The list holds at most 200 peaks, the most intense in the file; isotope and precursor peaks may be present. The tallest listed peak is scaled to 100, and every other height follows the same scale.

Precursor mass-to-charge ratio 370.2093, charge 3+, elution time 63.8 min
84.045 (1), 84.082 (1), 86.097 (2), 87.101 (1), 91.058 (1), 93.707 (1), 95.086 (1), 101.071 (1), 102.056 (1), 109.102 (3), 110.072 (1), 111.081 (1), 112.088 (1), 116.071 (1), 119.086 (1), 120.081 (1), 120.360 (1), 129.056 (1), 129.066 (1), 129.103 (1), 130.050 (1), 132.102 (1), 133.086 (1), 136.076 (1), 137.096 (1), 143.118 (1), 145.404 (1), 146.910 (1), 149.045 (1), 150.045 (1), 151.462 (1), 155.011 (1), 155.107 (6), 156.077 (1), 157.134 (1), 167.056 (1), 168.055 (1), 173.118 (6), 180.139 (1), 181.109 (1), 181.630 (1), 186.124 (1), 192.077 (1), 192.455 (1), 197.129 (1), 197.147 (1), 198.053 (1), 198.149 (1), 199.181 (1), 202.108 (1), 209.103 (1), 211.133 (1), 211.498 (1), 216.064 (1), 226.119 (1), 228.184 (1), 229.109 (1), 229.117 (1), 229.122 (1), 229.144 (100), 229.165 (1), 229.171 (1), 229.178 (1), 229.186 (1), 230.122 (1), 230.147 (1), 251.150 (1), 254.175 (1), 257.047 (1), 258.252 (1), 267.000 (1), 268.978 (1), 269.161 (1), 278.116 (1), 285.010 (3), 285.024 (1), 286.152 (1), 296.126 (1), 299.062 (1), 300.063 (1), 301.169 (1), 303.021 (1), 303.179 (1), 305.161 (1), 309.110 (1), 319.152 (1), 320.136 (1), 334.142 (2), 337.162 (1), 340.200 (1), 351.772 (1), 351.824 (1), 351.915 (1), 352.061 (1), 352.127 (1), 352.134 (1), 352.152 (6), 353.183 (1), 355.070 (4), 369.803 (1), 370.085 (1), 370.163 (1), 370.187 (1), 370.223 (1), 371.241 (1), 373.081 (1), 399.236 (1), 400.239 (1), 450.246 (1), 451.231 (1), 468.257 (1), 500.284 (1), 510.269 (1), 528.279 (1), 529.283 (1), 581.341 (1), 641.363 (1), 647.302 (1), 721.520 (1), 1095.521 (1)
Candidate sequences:
1) REIEIQAHL | tentative
Measured neutral mass: 1107.606 Da
Ions assigned: 86.097 immonium L/I | 528.279 b4 | 269.161 y2 | 399.236 b3 | 286.152 b2 | 102.056 immonium E | 451.231 y4-NH3 | 110.072 immonium H | 84.045 immonium E-H2O | 340.200 y3 | 468.257 y4 | 450.246 y4-H2O | 500.284 a4 | 529.283 b4 isotope | 101.071 immonium Q | 132.102 y1 | 581.341 y5 | 641.363 b5 | 251.150 y2-H2O | 510.269 b4-H2O | 226.119 y4-NH3++ | 112.088 immonium R-NH3 | 87.101 immonium L/I isotope | 400.239 b3 isotope

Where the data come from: organism=Homo sapiens. Proteolytic digestion was not part of the sample preparation. The instrument was Q Exactive HF, and the fragmentation method was HCD.